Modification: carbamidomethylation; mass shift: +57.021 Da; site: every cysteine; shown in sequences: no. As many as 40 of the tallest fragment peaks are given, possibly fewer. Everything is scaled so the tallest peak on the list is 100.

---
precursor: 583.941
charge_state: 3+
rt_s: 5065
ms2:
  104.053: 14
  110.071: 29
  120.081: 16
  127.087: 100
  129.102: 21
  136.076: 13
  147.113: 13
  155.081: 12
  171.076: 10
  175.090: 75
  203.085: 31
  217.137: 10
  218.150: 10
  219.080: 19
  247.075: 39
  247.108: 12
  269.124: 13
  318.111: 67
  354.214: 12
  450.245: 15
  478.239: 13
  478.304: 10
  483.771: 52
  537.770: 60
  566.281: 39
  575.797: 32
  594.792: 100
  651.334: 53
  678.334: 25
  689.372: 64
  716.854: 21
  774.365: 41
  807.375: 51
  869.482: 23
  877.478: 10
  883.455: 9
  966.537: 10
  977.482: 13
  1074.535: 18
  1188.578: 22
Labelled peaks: y1 +K = 147.113; y5 = 678.334; y6 +E = 807.375; y8 +GI = 977.482; y9 +P = 1074.535; y9++ = 537.770; y10++ +G = 566.281; y11 +G = 1188.578; y11++ = 594.792; y12++ +L = 651.334; y13++ +M = 716.854; y13+++ = 478.239; y14++ +D = 774.365; b2 +AM = 203.085; b3 +D = 318.111; y1-H2O = 129.102; a2 = 175.090; GP-CO internal = 127.087; GP internal = 155.081; MD-CO internal = 219.080; MD internal = 247.075; GGPG internal = 269.124; imm(M) = 104.053
Peptide call: AMDMLGGPGIESQCRK
Conf.: confident
PTMs: only the fixed ones
Share of listed intensity explained: 72%
Taxon: Homo sapiens
Peptide ends: one end was not made by the enzyme
Stretches of unproven order: A1-M2, G9-I10, S12-R15

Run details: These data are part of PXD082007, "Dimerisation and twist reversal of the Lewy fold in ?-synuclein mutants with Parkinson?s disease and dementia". organism=Homo sapiens. Sarkosyl-insoluble pellets dissolved in hexafluoroisopropanol, dried, reduced/alkylated in urea, digested with Lys-C then trypsin, desalted on C18/Poros R3 stage tips; label-free LC-MS/MS on Q Exactive Plus Orbitrap. The sample: material: brain; extract: sarkosyl-insoluble fraction; method: label-free LC-MS/MS, Q Exactive Plus. Cleavage enzyme: trypsin. Frag. method: HCD.